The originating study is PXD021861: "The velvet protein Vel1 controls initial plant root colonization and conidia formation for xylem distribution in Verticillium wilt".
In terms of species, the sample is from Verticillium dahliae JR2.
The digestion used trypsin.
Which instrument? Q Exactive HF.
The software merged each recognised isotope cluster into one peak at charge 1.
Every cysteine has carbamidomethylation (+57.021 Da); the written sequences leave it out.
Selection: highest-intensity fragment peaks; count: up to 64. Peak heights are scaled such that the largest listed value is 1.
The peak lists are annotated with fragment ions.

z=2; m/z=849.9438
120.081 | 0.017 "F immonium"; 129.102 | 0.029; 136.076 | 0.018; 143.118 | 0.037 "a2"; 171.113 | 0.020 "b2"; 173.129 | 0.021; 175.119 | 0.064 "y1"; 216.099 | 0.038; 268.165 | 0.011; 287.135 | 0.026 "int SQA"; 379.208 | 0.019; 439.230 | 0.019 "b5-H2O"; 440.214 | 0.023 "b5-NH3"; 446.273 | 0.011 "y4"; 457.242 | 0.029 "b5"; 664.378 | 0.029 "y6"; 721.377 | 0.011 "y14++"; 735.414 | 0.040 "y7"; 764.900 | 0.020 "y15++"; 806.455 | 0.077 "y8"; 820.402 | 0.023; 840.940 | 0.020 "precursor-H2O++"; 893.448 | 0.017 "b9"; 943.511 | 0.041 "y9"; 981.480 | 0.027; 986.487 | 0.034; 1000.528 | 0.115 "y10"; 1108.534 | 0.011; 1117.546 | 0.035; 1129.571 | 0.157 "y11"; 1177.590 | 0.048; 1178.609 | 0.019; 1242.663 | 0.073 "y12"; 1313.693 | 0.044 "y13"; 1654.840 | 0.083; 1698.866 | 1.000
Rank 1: GISQAIEGHAAAFGTIR
How sure: 0.90
Theoretical neutral mass: 1697.8849 Da
Share of listed intensity explained: 39%
Taxon: Verticillium dahliae
Precursor neutral mass: 1697.873 Da
Order taken from the database: G1-I2, A12-F13, G14-I16